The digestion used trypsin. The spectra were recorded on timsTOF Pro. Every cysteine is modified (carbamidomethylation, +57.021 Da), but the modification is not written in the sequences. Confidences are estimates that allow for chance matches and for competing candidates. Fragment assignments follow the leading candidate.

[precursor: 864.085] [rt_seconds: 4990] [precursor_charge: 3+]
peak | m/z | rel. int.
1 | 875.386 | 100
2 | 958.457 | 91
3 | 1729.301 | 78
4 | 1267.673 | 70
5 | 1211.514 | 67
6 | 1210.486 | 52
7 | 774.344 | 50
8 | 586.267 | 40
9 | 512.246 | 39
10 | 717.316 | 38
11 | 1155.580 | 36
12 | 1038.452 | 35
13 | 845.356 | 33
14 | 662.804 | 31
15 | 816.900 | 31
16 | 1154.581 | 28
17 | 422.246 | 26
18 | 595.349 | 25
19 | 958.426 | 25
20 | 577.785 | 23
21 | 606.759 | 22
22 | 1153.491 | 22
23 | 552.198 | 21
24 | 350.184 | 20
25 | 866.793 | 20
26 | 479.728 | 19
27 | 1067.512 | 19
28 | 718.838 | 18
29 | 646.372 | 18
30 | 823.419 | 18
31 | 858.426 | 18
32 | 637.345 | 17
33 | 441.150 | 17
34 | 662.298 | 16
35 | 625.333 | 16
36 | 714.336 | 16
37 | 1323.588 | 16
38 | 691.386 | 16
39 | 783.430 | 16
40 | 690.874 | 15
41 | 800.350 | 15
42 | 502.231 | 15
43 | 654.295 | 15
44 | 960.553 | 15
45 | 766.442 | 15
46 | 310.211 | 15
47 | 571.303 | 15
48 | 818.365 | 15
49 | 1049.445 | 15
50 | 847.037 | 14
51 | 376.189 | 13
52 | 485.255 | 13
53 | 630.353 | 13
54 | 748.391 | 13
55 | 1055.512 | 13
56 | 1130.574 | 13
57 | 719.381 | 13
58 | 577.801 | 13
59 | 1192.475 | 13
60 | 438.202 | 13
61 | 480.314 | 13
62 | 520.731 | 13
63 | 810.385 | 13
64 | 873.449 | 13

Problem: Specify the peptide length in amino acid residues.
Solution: The peptide is 22 residues long.

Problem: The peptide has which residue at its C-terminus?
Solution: Arginine, symbol R.

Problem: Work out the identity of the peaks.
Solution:
310.211	internal LPV
438.202	y7 2+
502.231	internal EMQL
512.246	y4
586.267	b5
595.349	internal PVLIGD
662.298	y11 2+
717.316	b6
718.838	y12 2+
774.344	y6
816.900	y14 2+
873.449	y15 2+
875.386	y7
958.457	b8
1038.452	y8
1055.512	b9
1067.512	y18 2+
1153.491	y9
1154.581	b10
1155.580	b10 M+1
1192.475	y10-H2O
1210.486	y10
1267.673	b11
1323.588	y11

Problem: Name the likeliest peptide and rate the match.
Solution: IEDVEMQLPVLIGDYTDFYSSR
Estimated confidence: 0.99
Lower-ranked matches: nothing close